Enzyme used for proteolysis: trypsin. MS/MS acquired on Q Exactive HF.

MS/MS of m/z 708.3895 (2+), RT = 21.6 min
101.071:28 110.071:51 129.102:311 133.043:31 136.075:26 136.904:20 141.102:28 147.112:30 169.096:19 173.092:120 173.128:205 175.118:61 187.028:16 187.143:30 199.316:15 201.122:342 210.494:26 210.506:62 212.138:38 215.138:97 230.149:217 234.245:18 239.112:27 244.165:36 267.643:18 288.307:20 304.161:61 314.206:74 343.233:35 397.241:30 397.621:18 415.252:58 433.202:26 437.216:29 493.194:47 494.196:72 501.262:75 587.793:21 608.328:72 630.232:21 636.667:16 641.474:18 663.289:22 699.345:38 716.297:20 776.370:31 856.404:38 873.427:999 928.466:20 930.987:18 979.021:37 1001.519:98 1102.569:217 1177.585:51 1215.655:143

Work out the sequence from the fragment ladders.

Precursor m/z 708.3895 at 2+ works out to 1414.764 Da neutral mass.

Reading from the C-terminal end, the y series starts at water plus a proton (19.018):
y1 175.118: +156.100 = R
y2 304.161: +129.043 = E
y3 433.202: +129.041 = E
y5 663.289: +230.087 = a gap consistent with E + T
y6 776.370: +113.081 = L/I
y7 873.427: +97.057 = P
y8 1001.519: +128.092 = K
y9 1102.569: +101.050 = T
y10 1215.655: +113.086 = L/I
From the last y ion to the whole peptide (MH+): 200.12 = a gap consistent with L/I + S, or T + V

b series, N-terminal end first, starting from the mass of a proton (1.007):
b2 201.122: +200.115 = a gap consistent with L/I + S, or T + V
b3 314.206: +113.084 = L/I
b4 415.252: +101.046 = T

Putting the steps together: [gap 200.115]LTKPL[gap 230.087]EER. This is not a full sequence. L is written for L/I.

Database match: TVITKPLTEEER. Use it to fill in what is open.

TV weighs 200.116, for the gap of 200.115.
TE weighs 230.090, for the gap of 230.087.
Whole peptide: calculated 1414.767 Da, measured 1414.764.

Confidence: 99%
Fragment matches: [(175.118, "y1+"), (304.161, "y2+"), (433.202, "y3+"), (663.289, "y5+"), (776.370, "y6+"), (873.427, "y7+"), (437.216, "y7++"), (1001.519, "y8+"), (501.262, "y8++"), (1102.569, "y9+"), (1215.655, "y10+"), (608.328, "y10++"), (201.122, "b2+"), (314.206, "b3+"), (415.252, "b4+"), (856.404, "y7-NH3+"), (397.241, "b4-H2O+"), (173.128, "a2+"), (187.143, "int. IT-CO"), (212.138, "int. TK-H2O"), (215.138, "int. IT"), (230.149, "int. TK"), (343.233, "int. ITK")]